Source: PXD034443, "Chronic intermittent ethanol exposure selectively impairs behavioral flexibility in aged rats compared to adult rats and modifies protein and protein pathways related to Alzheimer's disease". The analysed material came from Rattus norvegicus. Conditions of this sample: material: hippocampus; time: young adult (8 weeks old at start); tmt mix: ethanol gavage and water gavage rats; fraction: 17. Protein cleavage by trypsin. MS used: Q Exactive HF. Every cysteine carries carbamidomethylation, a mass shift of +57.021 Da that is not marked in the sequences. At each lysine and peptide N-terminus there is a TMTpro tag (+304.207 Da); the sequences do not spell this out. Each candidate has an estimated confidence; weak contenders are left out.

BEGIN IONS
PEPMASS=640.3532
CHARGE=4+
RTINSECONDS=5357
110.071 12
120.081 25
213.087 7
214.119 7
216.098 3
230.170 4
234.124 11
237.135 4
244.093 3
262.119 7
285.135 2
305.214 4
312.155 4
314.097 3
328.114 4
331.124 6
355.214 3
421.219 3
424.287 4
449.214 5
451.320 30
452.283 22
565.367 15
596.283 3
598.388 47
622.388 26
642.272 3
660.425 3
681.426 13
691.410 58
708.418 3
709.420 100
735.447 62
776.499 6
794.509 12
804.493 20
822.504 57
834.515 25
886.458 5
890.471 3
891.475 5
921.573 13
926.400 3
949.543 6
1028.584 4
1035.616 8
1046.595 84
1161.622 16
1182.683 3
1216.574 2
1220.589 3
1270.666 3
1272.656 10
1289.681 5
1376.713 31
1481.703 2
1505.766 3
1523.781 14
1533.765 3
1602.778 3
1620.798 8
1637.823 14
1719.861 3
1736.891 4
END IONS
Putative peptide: FLGSIVNFSQDPDVHFK
How sure: almost certain, 99%
Alternative assignments: none in contention
PTMs: only the fixed ones
Molecular formula: C107[13C]14H182N24[15N]4O32
Theoretical neutral mass: 2557.3826 Da
Matched intensity: 93%
Cleavages seen: 16 of 16
Observed mass: 2557.384 Da
Peptide ends: one end was not made by the enzyme
Order not fixed by the main ion series: none
Ion assignments:
110.071: immonium H
120.081: immonium F
213.087: internal DP
214.119: internal VN
216.098: internal SQ
234.124: internal NF-CO
237.135: internal VH
244.093: internal QD
262.119: internal NF
285.135: internal HF
305.214: intact tag
312.155: internal PDV
328.114: internal DPD
331.124: internal SQD
424.287: a1
449.214: internal PDVH
451.320: y1
452.283: b1
565.367: b2
596.283: internal PDVHF
598.388: y2
622.388: b3
681.426: a4
691.410: b4-H2O
709.420: b4
735.447: y3
794.509: a5
804.493: b5-H2O
822.504: b5
834.515: y4
921.573: b6
949.543: y5
1028.584: y6-H2O
1035.616: b7
1046.595: y6
1161.622: y7
1182.683: b8
1272.656: y8-NH3
1289.681: y8
1376.713: y9
1505.766: y10-H2O
1523.781: y10
1620.798: y11-NH3
1637.823: y11
1719.861: y12-NH3
1736.891: y12